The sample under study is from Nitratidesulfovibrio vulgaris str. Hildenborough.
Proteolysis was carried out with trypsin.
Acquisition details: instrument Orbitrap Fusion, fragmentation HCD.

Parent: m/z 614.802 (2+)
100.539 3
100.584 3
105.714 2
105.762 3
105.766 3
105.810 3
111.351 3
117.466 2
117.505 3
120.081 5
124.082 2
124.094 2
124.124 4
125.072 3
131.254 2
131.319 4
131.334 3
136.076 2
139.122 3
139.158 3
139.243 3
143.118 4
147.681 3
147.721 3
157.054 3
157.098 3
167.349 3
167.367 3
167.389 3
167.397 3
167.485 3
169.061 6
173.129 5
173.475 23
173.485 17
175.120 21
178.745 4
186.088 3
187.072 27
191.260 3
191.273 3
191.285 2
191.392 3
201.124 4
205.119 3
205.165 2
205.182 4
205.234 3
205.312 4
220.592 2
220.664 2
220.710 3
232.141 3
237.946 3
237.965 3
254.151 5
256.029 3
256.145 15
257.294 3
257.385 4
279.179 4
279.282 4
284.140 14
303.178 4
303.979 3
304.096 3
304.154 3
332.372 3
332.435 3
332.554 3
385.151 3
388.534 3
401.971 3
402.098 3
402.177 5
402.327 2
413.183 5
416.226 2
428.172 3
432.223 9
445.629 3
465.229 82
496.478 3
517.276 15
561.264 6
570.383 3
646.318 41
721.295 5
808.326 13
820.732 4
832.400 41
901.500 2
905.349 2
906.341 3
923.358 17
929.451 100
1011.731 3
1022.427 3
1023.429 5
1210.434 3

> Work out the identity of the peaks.
y1 +R (175.120), y4 +NLD (517.276), y5 +E (646.318), y6 +W (832.400), y7 +P (929.451), y7++ (465.229), b2 +EG (187.072), b2-H2O (169.061), int PW-CO (256.145), int PW (284.140), int PWE (413.183)

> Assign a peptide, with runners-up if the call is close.
EGIPWENLDR
ID confidence: very strong
Other contenders: none found
Likely co-fragmented peptide: ANNFAVSLVDSC[Carbamidomethyl]EEAGR/3 at m/z 613.62, with b2 (186.088), y2 (232.141), y3 (303.178), y4 (432.223), y5 (561.264), y6 (721.295), y7 (808.326), y8 (923.358), y9 (1022.427)